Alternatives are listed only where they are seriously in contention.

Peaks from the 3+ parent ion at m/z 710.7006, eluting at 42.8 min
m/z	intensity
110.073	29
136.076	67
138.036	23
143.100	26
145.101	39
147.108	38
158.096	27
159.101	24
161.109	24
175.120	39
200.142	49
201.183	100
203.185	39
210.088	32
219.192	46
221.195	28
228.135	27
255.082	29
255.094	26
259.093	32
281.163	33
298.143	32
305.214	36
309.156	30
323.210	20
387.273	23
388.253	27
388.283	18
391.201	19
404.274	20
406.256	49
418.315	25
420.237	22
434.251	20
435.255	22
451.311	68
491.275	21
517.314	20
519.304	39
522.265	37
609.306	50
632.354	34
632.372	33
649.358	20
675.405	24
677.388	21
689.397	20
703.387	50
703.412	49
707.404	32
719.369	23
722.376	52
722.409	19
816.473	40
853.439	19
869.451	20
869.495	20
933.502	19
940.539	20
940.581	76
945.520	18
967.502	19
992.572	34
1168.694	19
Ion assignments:
ion	m/z
y1 +R	175.120
y4 +PSY	522.265
y5 +S	609.306
y6 +L	722.376
y7 +M	853.439
b1 +(+304.21)-T	406.256
b3 +PE	632.354
b4 +A	703.387
b5 +I	816.473
b6 +E	945.520
y1-NH3	158.096
immonium Y	136.076
cleaved tag	305.214
Putative peptide: (+304.21)-TPEAIEAFNMLSPSYR
Confidence: 99%
Could also be: none
PTMs: an iTRAQ 8-plex tag on the N-terminus; Elemental formula: C88[13C]7H148N23[15N]O29S; Calculated monoisotopic mass: 2129.0770 Da; Precursor mass error: +1.4 ppm; Bonds covered: 10 of 15; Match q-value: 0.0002; Precursor neutral mass: 2129.080 Da; Order taken from the database: P2-E3, A7-N9, P13-Y15

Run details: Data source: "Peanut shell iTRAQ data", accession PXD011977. The sample was sourced from Arachis hypogaea. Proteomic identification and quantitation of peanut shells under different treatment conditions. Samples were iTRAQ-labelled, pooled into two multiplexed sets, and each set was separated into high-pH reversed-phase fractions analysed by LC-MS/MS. Conditions of this sample: run type: fraction series; material: shell; extract: high-pH reversed-phase peptide fraction; itraq channels: mixed treatment conditions. Proteins were subjected to digestion with trypsin. Instrument | TripleTOF 5600.